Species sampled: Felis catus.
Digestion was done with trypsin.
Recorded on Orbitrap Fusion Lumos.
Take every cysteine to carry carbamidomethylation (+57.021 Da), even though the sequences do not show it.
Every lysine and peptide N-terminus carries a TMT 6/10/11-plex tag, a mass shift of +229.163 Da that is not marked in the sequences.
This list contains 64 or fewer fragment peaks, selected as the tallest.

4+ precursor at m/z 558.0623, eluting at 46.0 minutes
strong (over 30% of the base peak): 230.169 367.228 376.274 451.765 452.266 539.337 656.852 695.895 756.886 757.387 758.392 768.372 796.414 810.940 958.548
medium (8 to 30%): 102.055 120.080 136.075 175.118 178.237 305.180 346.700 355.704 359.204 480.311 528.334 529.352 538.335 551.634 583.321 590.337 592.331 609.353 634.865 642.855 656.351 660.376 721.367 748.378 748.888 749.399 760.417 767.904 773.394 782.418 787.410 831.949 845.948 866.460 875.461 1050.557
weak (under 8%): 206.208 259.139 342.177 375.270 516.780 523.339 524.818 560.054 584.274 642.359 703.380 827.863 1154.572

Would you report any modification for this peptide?
No, none.

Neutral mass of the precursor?
Mass (neutral) 2228.220 Da, computed as (m/z − 1.00728) × 4.

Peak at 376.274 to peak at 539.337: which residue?
That is a gap of 163.063, so it matches tyrosine (Y) (residue mass 163.063).

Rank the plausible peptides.
HLETEALRPEEGVYK, 99%

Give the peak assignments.
102.055 is E immonium; 136.075 is Y immonium; 230.169 is tag ion; 305.180 is b(3)++; 346.700 is b(4)-H2O++; 355.704 is b(4)++; 367.228 is b(1)+; 376.274 is y(1)+; 480.311 is b(2)+; 516.780 is y(7)-H2O++; 539.337 is y(2)+; 590.337 is b(8)++; 609.353 is b(3)+; 660.376 is y(9)++; 695.895 is y(10)++; 703.380 is b(10)++; 760.417 is y(11)++; 767.904 is b(11)++; 787.410 is b(12)-H2O++; 796.414 is b(12)++; 810.940 is y(12)++; 845.948 is b(13)++; 866.460 is y(13)-H2O++; 875.461 is y(13)++; 1050.557 is y(7)+

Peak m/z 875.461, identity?
m/z 875.461 is labelled y(13)++, which refers to the last 13 residues (ETEALRPEEGVYK), charge 2+.

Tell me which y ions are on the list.
y1, y2, y7, y9, y10, y11, y12 and y13.

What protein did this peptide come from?
Cytoskeleton associated protein 4 (CKAP4, A0ABI7ZVG0), residues 364 to 378.

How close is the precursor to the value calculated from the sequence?
The theoretical value, m/z 558.0624, yields a relative error of -0.3 ppm.